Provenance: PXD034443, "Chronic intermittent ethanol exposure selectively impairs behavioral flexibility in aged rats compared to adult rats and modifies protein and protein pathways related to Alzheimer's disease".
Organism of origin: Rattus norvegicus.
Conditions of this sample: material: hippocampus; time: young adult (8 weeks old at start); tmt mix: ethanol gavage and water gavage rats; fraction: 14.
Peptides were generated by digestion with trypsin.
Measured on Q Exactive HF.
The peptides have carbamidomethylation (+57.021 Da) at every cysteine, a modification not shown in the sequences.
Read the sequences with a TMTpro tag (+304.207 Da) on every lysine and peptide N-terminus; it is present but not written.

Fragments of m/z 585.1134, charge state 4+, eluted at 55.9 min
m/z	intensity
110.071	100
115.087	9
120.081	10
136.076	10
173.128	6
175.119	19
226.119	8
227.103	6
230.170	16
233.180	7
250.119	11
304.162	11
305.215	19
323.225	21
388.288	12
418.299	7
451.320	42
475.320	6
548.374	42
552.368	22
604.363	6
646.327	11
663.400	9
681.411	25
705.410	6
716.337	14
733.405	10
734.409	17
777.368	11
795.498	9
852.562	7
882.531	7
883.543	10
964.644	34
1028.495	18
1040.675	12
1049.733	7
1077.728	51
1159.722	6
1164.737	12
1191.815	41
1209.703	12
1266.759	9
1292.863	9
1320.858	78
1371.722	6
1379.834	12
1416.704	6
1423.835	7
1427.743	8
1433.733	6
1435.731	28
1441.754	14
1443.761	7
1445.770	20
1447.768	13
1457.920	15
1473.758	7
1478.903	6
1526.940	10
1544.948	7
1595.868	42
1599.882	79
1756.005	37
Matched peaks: [(451.32, "y1+ +K"), (552.37, "y2+ +T"), (681.41, "y3+ +E"), (964.64, "b3+ +KNL"), (1077.73, "b4+ +L"), (663.40, "y3-H2O+"), (1049.73, "a4+"), (110.07, "imm. H"), (305.22, "cleaved tag")]
ID: KNLLLEHSLETK
Reliability: 90%
Lower-ranked matches: none found
Molecular formula: C87[13C]21H184N20[15N]6O29; Explained intensity: 27%; Bonds covered: 5 of 11; Protein match: Vacuolar protein sorting-associated protein 37A (Vps37a, A6JPV3); Location: 283-294; Residues whose order the peaks leave open: K1-L3, L5-L9